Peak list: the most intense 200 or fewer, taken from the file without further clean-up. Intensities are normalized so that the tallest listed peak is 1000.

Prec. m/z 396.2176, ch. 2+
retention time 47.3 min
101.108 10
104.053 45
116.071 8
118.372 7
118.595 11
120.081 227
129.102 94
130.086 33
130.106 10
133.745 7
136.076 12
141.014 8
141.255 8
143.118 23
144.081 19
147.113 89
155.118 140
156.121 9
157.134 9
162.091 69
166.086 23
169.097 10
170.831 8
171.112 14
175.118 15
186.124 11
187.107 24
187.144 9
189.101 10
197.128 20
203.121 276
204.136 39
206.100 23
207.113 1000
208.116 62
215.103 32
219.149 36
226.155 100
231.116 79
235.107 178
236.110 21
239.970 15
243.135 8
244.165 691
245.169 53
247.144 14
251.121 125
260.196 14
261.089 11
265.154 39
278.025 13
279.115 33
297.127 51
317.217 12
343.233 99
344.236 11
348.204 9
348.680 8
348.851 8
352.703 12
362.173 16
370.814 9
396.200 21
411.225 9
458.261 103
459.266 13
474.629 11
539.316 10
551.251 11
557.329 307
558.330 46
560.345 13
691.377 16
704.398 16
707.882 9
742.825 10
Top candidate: SFVDVPK (99%)
Formula: C37H58N8O11
Calculated mass: 790.4225 Da
Share of listed intensity explained: 71%
Source protein: RNA helicase (AXG93_1130s1780, A0A176VG96)
Location: 86-92
Precursor neutral mass: 790.421 Da
Stretches of unproven order: none
Marked peaks:
a2 207.113
y2 244.165
y5 557.329
imm. F 120.081
b2 235.107
y4 458.261
y2-18 226.155
y3 343.233
y1-18 129.102
y1 147.113
a2 13C 208.116
y2 13C 245.169
y5 13C 558.330
internal FV-28 219.149
y1-17 130.086
internal VD 215.103
internal VD-28 187.107
b2 13C 236.110
internal VP 197.128
internal FVD 362.173
y6 704.398
internal FV 247.144
y4 13C 459.266
y6^2 352.703
y3 13C 344.236
y5-18 539.316
y1-18 13C 130.106
imm. K 101.108
internal VDVP 411.225

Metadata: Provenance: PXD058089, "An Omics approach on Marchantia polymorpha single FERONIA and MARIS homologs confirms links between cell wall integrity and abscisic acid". Sample from Marchantia polymorpha. Sample conditions: run type: fraction series; material: thallus with rhizoids; pooled conditions: Tak-1, Tak-2, Mpfer-1, Mpmri-1; extract: strong cation exchange fractionation; fraction: SCX fraction 5. The protease used was trypsin. How were the spectra acquired? On Q Exactive Plus, using HCD.